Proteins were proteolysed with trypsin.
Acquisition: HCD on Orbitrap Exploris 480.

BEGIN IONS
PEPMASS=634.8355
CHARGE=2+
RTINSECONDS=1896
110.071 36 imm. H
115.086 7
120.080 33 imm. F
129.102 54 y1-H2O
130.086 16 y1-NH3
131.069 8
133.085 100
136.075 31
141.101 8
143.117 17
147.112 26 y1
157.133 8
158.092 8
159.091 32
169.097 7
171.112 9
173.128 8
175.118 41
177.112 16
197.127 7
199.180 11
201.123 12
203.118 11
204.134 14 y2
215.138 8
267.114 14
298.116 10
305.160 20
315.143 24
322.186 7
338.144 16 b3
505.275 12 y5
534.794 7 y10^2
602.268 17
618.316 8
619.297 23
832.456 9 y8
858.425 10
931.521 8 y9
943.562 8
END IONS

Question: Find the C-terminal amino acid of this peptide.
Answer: Residue: lysine (K).

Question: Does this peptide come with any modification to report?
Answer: Nope.

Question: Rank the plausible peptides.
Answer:
* EAHVDLVGPFGK [0.99]

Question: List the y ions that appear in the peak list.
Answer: y1, y2, y5, y8, y9 and y10.

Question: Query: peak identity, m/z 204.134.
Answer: m/z 204.134 is y2: the last 2 residues (GK), charge 1+.

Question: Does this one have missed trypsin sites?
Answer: The peptide contains none.

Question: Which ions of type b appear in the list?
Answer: b3.